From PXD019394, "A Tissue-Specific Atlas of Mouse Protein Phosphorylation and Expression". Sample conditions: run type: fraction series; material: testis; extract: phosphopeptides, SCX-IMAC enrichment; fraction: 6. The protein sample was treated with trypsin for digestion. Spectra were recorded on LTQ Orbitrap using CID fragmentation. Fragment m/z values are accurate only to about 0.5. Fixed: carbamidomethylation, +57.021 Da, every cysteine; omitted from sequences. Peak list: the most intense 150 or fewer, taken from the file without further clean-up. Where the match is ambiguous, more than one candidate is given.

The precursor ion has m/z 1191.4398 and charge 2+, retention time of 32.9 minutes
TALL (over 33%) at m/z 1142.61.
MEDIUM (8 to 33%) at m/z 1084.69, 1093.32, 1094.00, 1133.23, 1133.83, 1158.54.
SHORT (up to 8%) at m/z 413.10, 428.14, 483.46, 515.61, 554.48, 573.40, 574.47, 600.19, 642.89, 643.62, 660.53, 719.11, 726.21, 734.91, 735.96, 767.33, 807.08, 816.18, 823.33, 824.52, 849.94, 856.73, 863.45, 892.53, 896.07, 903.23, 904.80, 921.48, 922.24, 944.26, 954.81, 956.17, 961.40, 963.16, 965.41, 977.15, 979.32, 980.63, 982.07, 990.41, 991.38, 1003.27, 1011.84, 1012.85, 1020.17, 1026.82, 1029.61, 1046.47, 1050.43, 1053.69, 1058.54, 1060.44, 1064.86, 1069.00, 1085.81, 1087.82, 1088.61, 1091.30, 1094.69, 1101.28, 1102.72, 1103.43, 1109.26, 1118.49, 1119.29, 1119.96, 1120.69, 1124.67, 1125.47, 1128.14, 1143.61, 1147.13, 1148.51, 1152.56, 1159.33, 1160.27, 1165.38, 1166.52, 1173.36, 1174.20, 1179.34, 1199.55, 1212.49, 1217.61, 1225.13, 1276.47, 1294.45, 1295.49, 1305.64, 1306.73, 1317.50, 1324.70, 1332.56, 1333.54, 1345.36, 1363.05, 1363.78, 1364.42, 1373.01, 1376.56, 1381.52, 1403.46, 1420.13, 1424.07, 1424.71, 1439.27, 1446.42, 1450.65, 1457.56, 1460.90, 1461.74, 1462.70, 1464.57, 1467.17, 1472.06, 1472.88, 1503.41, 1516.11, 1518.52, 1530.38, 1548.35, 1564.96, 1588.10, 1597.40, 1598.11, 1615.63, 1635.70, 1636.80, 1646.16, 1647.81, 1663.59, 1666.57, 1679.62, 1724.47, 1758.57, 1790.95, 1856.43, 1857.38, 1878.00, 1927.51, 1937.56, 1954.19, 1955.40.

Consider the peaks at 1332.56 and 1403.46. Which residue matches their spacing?
The gap comes to 70.90. The residue that fits is alanine (A), residue mass 71.04.

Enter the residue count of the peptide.
The peptide has 22 residues.

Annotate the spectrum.
921.48 [y9], 1332.56 [y12 +DES[Phospho]], 1403.46 [y13 +A], 979.32 [b9], 1050.43 [b10 +A], 1165.38 [b11 +D], 1294.45 [b12 +E], 1615.63 [b15 +S[Phospho]PG], 823.33 [y9-H3PO4], 1856.43 [b18-H3PO4], 1142.61 [precursor-H3PO4 2+], 824.52 [y9-H3PO4 iso1], 1166.52 [b11 iso1], 1295.49 [b12 iso1], 1333.54 [y12 iso1], 1857.38 [b18-H3PO4 iso1]

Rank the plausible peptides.
SGSEDEMKDADES[Phospho]PGS[Phospho]GDAPLK [secure, 99%]